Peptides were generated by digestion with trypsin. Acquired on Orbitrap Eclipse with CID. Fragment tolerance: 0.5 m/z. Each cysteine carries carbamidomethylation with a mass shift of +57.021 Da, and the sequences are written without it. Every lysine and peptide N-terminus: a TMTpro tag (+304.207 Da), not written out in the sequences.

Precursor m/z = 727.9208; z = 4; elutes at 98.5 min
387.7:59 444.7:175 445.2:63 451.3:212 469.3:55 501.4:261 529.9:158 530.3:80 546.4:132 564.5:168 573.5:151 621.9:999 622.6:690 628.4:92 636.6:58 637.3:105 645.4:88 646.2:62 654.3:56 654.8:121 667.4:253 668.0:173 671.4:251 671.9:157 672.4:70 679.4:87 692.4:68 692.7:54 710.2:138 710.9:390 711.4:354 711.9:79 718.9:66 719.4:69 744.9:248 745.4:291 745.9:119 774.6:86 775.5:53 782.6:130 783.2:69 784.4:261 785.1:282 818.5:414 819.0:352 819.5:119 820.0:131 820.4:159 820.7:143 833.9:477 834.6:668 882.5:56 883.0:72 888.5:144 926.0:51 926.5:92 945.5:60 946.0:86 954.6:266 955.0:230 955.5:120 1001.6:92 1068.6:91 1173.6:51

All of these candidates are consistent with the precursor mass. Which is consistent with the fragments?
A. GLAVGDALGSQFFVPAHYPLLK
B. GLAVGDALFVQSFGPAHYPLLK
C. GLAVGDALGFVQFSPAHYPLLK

The answer is A. Number of matched b and y ions: 19 for A, 14 for B and 15 for C.

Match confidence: 0.99
Identified fragments: 387.7 is y4++, 451.3 is y1, 469.3 is y5++, 564.5 is y2, 573.5 is y7++ or b10++, 621.9 is y8++, 628.4 is b11-H2O++ or b4-NH3, 637.3 is b11++, 645.4 is b4, 710.9 is b12++, 774.6 is y4, 784.4 is b13++, 818.5 is y11++, 833.9 is b14++, 888.5 is b7, 926.0 is y13++, 945.5 is y14-H2O++, 954.6 is y14++, 1001.6 is b8